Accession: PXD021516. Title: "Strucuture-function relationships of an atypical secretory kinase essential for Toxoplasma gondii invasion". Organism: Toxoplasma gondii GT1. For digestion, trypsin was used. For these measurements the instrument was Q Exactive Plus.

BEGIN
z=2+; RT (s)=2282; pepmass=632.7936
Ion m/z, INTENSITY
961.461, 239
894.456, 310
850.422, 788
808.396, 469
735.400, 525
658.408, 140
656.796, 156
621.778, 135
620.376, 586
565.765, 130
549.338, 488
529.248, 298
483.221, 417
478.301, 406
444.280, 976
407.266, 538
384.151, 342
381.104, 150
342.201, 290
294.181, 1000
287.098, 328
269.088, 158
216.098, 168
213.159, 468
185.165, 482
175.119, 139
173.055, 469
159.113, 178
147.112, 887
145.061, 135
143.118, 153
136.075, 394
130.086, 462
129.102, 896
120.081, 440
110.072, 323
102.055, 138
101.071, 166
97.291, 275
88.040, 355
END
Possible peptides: {"DGNQDDAAALFK": "99%"}
PTMs: none
Formula: C53H81N15O21
Theoretical neutral mass: 1263.5731 Da
Mass error: -0.4 ppm
Matched intensity: 58%
Backbone bonds with an ion: 10 of 11
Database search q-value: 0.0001
Protein match: phenylalanine--tRNA ligase (TGGT1_234505, A0A125YPN5)
Position in protein: 162-173
Neutral mass: 1263.573 Da
Identified fragments: 88.040 (a(1)), 101.071 (imm Q), 120.081 (imm F), 129.102 (y(1)-18), 130.086 (y(1)-17), 145.061 (a(2)), 147.112 (y(1)), 173.055 (b(2)), 269.088 (b(3)-18), 287.098 (b(3)), 294.181 (y(2)), 407.266 (y(3)), 478.301 (y(4)), 549.338 (y(5)), 620.376 (y(6)), 735.400 (y(7)), 850.422 (y(8)), 961.461 (y(9)-17)